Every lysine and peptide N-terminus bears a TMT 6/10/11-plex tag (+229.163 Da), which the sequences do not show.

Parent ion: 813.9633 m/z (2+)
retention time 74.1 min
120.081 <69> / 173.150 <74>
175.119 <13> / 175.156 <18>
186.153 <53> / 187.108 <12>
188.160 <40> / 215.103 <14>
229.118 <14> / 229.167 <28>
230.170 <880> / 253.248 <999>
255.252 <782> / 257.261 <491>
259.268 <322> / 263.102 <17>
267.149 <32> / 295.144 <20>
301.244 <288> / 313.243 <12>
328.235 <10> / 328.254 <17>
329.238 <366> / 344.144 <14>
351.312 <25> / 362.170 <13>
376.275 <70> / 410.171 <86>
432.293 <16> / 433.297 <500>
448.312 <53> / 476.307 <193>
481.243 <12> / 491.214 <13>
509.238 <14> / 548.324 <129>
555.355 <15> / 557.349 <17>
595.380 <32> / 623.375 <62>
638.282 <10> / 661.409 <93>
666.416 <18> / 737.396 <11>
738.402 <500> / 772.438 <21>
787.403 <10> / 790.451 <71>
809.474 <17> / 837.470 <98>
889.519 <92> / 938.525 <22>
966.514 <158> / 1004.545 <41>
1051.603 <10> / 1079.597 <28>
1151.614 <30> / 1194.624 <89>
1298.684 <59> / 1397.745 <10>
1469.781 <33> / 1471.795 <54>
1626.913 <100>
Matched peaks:
376.28	y1
433.30	y2
548.32	y3
661.41	y4
790.45	y5
889.52	y6
1004.55	y7
1151.61	y8
1298.68	y9
329.24	b1
476.31	b2
623.38	b3
738.40	b4
837.47	b5
966.51	b6
1079.60	b7
1194.62	b8
772.44	y5-H2O
301.24	a1
448.31	a2
595.38	a3
809.47	a5
938.53	a6
1051.60	a7
1626.91	prec
187.11	internal-DV-CO
215.10	internal-DV
229.12	internal-VE
263.10	internal-FD
267.15	internal-FF-CO
295.14	internal-FF
344.14	internal-DVE
362.17	internal-FDV
410.17	internal-FFD
491.21	internal-FDVE
509.24	internal-FFDV
120.08	immonium F
230.17	intact tag
Proposed sequence: VFFDVEIDGK
How sure: 0.99
Could also be: none found
Modified residues: only the fixed ones | Molecular formula: C71[13C]8H121N13[15N]2O21 | Theoretical neutral mass: 1625.9071 Da | Error: +3.1 ppm | Bonds covered: 9 of 9 | From protein: Peptidyl-prolyl cis-trans isomerase (KIW84_054515, A0A9D4WVJ0) | Protein's organism: Pisum sativum | Measured neutral mass: 1625.912 Da | Order taken from the database: none

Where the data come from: Organism(s): Lathyrus oleraceus subsp. oleraceus. The sample: material: seed protein isolate. Proteins were subjected to digestion with trypsin. MS/MS acquired on Q Exactive.